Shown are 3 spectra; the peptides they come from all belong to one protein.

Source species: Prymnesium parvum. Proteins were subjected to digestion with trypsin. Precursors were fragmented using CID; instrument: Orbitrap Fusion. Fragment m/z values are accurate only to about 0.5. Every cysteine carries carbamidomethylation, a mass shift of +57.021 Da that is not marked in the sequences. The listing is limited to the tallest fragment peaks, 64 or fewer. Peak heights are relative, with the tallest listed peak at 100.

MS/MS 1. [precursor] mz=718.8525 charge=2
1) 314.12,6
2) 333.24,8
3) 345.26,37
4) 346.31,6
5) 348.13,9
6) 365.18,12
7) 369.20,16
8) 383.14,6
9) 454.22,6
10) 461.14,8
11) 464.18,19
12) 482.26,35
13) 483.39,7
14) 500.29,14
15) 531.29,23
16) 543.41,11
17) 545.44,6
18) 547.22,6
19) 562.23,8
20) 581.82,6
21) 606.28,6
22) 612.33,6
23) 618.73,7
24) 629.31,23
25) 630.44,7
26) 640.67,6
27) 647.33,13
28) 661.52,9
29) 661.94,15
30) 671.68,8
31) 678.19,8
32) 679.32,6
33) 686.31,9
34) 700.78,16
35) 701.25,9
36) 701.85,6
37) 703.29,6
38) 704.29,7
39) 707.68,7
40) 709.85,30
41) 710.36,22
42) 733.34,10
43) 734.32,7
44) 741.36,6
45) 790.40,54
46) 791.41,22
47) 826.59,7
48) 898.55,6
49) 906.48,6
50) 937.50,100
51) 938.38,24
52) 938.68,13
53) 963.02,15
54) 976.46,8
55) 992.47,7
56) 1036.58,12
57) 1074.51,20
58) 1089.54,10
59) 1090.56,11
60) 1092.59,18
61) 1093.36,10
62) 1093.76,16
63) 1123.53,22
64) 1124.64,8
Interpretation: EALSVFGSDWPTK - firm, 99%
Peaks accounted for:
y3 +PTK: 345.26
y4 +W: 531.29
y6 +SD: 733.34
y7 +G: 790.40
y8 +F: 937.50
y9 +V: 1036.58
y10 +S: 1123.53
y10^2: 562.23
b3 +EAL: 314.12
b5 +SV: 500.29
b6 +F: 647.33
b7 +G: 704.29
b9 +SD: 906.48
b10 +W: 1092.59
b4-H2O: 383.14
b5-H2O: 482.26
b7-H2O: 686.31
b10-H2O: 1074.51
b6-H2O or y5-NH3: 629.31
precursor-H2O^2: 709.85
b5-H2O+i: 483.39
y8+i: 938.38
y10+i: 1124.64

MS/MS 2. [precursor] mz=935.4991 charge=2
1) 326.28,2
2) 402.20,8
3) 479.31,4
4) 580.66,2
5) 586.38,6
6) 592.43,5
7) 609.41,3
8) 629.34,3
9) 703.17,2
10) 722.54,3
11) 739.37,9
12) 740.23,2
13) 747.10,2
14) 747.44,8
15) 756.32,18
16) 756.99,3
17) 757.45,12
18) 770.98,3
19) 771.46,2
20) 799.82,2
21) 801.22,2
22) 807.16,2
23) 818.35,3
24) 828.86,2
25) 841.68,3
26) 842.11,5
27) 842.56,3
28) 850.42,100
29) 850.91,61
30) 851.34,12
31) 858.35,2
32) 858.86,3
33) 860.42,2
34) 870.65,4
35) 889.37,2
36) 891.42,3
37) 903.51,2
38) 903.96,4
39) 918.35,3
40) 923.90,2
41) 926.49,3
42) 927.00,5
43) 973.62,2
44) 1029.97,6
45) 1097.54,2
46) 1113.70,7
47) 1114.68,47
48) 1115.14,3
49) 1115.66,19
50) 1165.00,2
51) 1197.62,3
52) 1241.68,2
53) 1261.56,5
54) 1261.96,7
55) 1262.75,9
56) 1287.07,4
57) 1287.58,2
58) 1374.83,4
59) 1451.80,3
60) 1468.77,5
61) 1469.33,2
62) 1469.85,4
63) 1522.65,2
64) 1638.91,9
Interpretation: GIPNNLM(ox)PFIQQVAVGR - firm, 99%
Peaks accounted for:
y4: 402.20
y6 +QV: 629.34
y8 +IQ: 870.65
y10 +PF: 1114.68
y11 +M(ox): 1261.56
y12 +L: 1374.83
y15^2 +PNN: 850.42
b6: 609.41
b7 +M(ox): 756.32
b10 +PFI: 1113.70
b11 +Q: 1241.68
b13 +QV: 1468.77
b15 +AV: 1638.91
b5-NH3: 479.31
b6-NH3: 592.43
b13-NH3: 1451.80
b7-NH3 or y7-H2O: 739.37
precursor-H2O^2: 926.49

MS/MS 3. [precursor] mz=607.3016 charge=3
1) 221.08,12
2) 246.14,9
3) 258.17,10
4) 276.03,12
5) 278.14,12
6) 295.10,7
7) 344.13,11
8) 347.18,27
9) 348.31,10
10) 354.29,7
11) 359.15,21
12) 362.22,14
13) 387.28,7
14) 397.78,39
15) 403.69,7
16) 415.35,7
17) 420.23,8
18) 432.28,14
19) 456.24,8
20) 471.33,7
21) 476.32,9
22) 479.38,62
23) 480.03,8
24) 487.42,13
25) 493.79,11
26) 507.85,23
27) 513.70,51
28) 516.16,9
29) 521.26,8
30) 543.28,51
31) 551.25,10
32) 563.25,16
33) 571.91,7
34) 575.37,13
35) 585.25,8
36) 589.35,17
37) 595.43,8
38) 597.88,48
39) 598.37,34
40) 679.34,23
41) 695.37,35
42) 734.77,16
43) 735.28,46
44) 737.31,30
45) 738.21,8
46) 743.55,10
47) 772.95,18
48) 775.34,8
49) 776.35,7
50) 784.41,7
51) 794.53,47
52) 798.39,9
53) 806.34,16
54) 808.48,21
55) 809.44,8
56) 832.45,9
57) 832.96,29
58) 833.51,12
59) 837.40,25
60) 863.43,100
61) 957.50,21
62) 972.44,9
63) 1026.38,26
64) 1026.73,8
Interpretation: RPGDVAVVYGACDLAEK - firm, 99%
Peaks accounted for:
y2 +EK: 276.03
y3 +A: 347.18
y5 +DL: 575.37
y6 +C: 735.28
y7 +A: 806.34
y7^2: 403.69
y8 +G: 863.43
y8^2: 432.28
y9 +Y: 1026.38
y9^2: 513.70
y10^2 +V: 563.25
y16^2: 832.45
b7: 695.37
b8 +V: 794.53
b8^2: 397.78
b9 +Y: 957.50
b9^2: 479.38
b10^2 +G: 507.85
b11^2 +A: 543.28
b14^2 +CDL: 737.31
b15^2 +A: 772.95
b16^2 +E: 837.40
y2-H2O: 258.17

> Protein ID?
UDP-glucose 4-epimerase (AB1Y20_008199, A0AB34IWI2).

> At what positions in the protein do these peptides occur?
GIPNNLMPFIQQVAVGR (198-214), EALSVFGSDWPTK (216-228), RPGDVAVVYGACDLAEK (295-311).

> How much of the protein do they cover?
That is 47 of 341 residues, so 14%.